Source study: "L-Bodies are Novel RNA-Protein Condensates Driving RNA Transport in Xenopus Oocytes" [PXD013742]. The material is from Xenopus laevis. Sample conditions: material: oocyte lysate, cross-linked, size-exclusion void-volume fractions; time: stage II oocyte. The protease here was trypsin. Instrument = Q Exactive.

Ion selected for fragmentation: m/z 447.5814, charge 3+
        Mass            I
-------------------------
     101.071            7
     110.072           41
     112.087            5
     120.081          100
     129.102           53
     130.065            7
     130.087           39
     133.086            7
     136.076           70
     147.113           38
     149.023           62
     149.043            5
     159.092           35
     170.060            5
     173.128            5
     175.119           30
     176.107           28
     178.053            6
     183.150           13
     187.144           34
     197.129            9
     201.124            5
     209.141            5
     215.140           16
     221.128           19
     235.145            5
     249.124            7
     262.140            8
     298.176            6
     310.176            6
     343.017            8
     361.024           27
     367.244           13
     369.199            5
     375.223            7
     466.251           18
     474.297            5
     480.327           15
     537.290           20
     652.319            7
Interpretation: FTITIIDAPGHR
Match confidence: secure
Formula: C61H97N17O17; Share of listed intensity explained: 32%; Cleavages seen: 6 of 11; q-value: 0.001; Precursor neutral mass: 1339.722 Da
Annotation: 175.12 = y_1 +R | 369.20 = y_3 +GH | 466.25 = y_4 +P | 537.29 = y_5 +A | 652.32 = y_6 +D | 249.12 = b_2 +FT | 221.13 = a_2 | 110.07 = H immonium | 112.09 = R-NH3 immonium | 120.08 = F immonium